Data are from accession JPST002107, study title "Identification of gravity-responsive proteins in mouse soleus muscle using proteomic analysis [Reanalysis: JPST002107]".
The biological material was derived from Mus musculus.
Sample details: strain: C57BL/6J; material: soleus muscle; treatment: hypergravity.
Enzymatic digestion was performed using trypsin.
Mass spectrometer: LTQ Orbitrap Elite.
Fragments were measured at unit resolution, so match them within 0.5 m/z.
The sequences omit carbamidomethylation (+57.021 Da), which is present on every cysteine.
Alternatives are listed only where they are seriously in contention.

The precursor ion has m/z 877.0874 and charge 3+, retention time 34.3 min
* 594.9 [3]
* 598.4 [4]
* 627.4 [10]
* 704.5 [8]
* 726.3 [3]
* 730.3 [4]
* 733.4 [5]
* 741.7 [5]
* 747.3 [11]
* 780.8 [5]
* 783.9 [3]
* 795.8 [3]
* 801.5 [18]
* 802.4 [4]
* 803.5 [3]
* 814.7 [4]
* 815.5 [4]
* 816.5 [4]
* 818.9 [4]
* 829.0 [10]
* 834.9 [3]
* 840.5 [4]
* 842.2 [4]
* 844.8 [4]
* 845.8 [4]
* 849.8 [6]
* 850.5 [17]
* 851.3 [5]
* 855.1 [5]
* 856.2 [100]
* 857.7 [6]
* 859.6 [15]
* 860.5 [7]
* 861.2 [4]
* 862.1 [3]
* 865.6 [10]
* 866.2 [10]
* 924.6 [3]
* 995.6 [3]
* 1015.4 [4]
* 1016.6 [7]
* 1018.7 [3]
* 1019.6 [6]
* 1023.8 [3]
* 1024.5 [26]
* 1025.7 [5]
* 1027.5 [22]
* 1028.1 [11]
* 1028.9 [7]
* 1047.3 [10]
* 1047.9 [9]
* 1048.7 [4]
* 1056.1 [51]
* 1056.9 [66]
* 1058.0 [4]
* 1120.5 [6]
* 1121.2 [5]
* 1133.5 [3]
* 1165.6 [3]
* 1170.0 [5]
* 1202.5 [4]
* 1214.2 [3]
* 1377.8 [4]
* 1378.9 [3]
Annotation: none made
Sequences that fit: not identified
Neutral mass: 2628.240 Da